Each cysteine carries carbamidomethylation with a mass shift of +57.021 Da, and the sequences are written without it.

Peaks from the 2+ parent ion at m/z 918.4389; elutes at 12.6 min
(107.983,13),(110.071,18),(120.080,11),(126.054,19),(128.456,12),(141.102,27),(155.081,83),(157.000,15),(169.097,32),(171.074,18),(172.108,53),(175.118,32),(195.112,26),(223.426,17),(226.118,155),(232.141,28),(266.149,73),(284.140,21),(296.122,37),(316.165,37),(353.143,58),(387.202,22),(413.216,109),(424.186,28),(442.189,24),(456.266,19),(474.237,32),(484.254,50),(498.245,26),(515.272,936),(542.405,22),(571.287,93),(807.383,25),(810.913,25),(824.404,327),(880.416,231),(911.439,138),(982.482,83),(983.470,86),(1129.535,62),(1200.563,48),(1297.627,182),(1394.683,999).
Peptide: ESPGAPPAFASPPDPWGR [0.99]
Precursor error: -0.3 ppm
Matched intensity: 87%
Bonds covered: 10 of 17
Observed mass: 1834.863 Da
Order not shown by the fragments: E1-A5, P12-D14, P15-W16
Ion assignments: imm. F = 120.080, internal AP-CO = 141.102, internal PG = 155.081, internal AP = 169.097, y1 = 175.118, internal PP = 195.112, internal PGA = 226.118, y2 = 232.141, internal APP = 266.149, internal PW = 284.140, b3-H2O = 296.122, internal PAF = 316.165, b4-H2O = 353.143, internal PAFA = 387.202, internal PPAF = 413.216, b5-H2O = 424.186, b5 = 442.189, internal PAFAS = 474.237, internal PPAFA = 484.254, y4-NH3 = 498.245, y4 = 515.272, internal PPAFAS = 571.287, y7-NH3 = 807.383, y7 = 824.404, y8 = 911.439, y9 = 982.482, y10 = 1129.535, y11 = 1200.563, y12 = 1297.627, y13 = 1394.683

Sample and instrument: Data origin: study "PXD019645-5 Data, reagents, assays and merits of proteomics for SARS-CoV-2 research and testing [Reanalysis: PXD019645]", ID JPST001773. For digestion, trypsin was used. Spectra were acquired on Orbitrap Fusion Lumos.